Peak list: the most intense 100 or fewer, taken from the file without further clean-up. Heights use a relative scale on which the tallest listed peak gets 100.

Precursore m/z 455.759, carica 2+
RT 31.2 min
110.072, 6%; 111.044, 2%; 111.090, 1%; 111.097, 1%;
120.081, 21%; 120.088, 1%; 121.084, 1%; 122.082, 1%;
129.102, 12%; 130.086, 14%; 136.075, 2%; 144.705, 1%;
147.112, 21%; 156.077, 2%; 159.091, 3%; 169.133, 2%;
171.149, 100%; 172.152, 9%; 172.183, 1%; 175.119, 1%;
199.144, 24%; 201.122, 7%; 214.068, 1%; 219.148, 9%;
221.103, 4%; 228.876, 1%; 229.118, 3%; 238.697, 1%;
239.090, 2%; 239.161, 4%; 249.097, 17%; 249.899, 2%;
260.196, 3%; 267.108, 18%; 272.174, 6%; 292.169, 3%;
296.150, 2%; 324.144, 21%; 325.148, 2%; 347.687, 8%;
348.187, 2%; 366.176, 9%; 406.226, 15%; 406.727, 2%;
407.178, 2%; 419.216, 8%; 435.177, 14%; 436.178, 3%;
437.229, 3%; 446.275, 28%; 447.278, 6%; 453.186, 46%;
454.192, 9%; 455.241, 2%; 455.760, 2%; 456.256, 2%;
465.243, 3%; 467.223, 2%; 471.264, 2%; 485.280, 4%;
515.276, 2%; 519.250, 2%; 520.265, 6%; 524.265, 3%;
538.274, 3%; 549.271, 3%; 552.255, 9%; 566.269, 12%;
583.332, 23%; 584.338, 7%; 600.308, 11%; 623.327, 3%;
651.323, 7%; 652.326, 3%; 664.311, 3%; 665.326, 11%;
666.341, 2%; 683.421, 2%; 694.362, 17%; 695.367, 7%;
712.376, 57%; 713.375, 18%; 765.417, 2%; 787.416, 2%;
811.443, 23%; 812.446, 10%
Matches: {"VVEHWIK": 0.99}
Modified residues: none | Chemical formula: C44H67N11O10 | Theoretical neutral mass: 909.5072 Da | Cleavages seen: 6 of 6 | Organism: Homo sapiens | Measured neutral mass: 909.503 Da | Stretches of unproven order: none
Assignments:
y1 147.112
y2 260.196
y3 446.275
y4 583.332
y4++ 292.169
y5 712.376
y6 811.443
y6++ 406.226
b2 199.144
b4 465.243
b5 651.323
y1-H2O 129.102
y1-NH3 130.086
y5-H2O 694.362
y5-H2O++ 347.687
a2 171.149
a5 623.327
precursor++ 455.760
VE-CO internal 201.122
VE internal 229.118
EH-H2O internal 249.097
EH internal 267.108
HW-CO internal 296.150
HW internal 324.144
VEH internal 366.176
EHW-H2O internal 435.177
HWI internal 437.229
EHW internal 453.186
VEHW internal 552.255
EHWI internal 566.269
Imm-H 110.072
Imm-W 159.091
a2 iso1 172.152
HW internal iso1 325.148
y5-H2O++ iso1 348.187
y6++ iso1 406.727
EHW-H2O internal iso1 436.178
y3 iso1 447.278
EHW internal iso1 454.192
y4 iso1 584.338
b5 iso1 652.326
y5-H2O iso1 695.367
y5 iso1 713.375
y6 iso1 812.446

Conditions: Sampled organism(s): Homo sapiens. Proteolysis: trypsin. The method of fragmentation was HCD.